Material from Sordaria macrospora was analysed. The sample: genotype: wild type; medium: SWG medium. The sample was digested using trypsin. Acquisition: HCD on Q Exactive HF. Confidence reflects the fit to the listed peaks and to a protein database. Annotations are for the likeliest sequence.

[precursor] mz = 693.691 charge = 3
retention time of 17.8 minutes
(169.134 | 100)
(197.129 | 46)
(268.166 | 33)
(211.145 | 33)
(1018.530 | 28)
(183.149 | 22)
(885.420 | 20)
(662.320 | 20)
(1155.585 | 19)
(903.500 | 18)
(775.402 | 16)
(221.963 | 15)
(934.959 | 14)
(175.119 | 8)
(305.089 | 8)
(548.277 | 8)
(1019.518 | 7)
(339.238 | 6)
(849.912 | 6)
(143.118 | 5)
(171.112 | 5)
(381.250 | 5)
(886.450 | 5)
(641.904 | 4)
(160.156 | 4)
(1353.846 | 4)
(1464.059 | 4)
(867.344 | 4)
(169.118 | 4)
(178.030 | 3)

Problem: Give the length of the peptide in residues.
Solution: The peptide has 19 residues.

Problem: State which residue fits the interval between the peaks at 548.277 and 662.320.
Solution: The step is 114.043; asparagine (N) has residue mass 114.043 and matches it.

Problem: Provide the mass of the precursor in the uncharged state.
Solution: Neutral mass: 2078.051 Da; formula: (m/z − 1.00728) × 3.

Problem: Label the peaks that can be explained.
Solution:
- 175.119: y1
- 548.277: y5
- 662.320: y6
- 775.402: y7
- 903.500: y8
- 1018.530: y9
- 1155.585: y10
- 849.912: y15++
- 885.420: y16++
- 934.959: y17++
- 211.145: b2
- 381.250: b4
- 183.149: a2
- 143.118: int. VA-CO
- 169.134: int. PV-CO
- 171.112: int. VA
- 197.129: int. PV
- 268.166: int. PVA

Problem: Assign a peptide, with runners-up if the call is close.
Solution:
1. IPVAVDNNTHDKLNSNTAR	99%